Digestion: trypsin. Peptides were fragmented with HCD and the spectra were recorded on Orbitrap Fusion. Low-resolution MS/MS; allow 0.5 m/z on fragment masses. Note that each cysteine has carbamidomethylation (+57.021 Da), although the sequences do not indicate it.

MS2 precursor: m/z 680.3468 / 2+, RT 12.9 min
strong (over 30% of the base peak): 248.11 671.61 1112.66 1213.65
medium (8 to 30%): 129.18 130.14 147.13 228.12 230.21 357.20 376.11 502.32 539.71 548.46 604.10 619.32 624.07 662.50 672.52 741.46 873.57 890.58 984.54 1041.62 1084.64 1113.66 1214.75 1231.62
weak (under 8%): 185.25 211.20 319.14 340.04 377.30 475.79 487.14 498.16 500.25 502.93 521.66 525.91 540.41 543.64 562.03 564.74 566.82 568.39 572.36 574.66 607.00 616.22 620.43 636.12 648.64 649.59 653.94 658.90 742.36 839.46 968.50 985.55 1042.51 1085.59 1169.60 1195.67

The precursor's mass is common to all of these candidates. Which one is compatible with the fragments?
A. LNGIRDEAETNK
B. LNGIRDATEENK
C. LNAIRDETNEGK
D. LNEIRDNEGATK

D: LNEIRDNEGATK. A count of matched b and y ions gives 8 for A, 7 for B, 8 for C and 18 for D.

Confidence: almost certain, 99%
Matched peaks:
y1+	147.13
y2+	248.11
y3+	319.14
y6+	619.32
y8+	890.58
y9++	502.32
y10++	566.82
y11++	624.07
b2+	228.12
b3+	357.20
b6+	741.46
b8+	984.54
b9+	1041.62
b10+	1112.66
b11+	1213.65
y1-H2O+	129.18
y2-H2O+	230.21
b2-NH3+	211.20
b11-H2O+	1195.67
a10+	1084.64
prec-H2O++	671.61
b6+ isotope	742.36
b9+ isotope	1042.51
b10+ isotope	1113.66
b11+ isotope	1214.75